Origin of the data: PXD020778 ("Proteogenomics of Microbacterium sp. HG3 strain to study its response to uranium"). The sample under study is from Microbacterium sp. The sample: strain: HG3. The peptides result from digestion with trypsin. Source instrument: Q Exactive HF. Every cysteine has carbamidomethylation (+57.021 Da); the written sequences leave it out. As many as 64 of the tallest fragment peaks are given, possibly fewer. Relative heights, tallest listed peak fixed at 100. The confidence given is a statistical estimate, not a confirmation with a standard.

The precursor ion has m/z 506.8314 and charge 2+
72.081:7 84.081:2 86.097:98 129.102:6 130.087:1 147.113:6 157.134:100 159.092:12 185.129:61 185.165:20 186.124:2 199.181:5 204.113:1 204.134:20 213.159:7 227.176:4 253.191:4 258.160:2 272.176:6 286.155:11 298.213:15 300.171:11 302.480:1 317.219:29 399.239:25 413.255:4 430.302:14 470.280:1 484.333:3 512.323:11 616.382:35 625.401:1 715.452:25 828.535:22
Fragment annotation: 72.081 [V immonium]; 84.081 [K-NH3 immonium]; 86.097 [L/I immonium]; 129.102 [y1-H2O]; 130.087 [y1-NH3]; 147.113 [y1]; 157.134 [a2]; 159.092 [W immonium]; 185.129 [b2]; 185.165 [int(LV-CO)]; 186.124 [y2-H2O]; 199.181 [int(LL-CO)]; 204.134 [y2]; 213.159 [int(LV)]; 227.176 [int(LL)]; 258.160 [int(VW-CO)]; 272.176 [int(WL-CO)]; 286.155 [int(VW)]; 298.213 [b3]; 300.171 [int(WL)]; 317.219 [y3]; 399.239 [int(LVW)]; 413.255 [int(WLL)]; 430.302 [y4]; 470.280 [int(WLLG)]; 512.323 [int(LLVW)]; 616.382 [y5]; 715.452 [y6]; 828.535 [y7]
Best match: ALLVWLLGK
Estimated confidence: 99%
Theoretical neutral mass: 1011.6481 Da
Mass error: +0.2 ppm
Share of listed intensity explained: 98%
Bond coverage: 7 of 8
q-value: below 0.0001
Residues the ladder does not order: A1-L2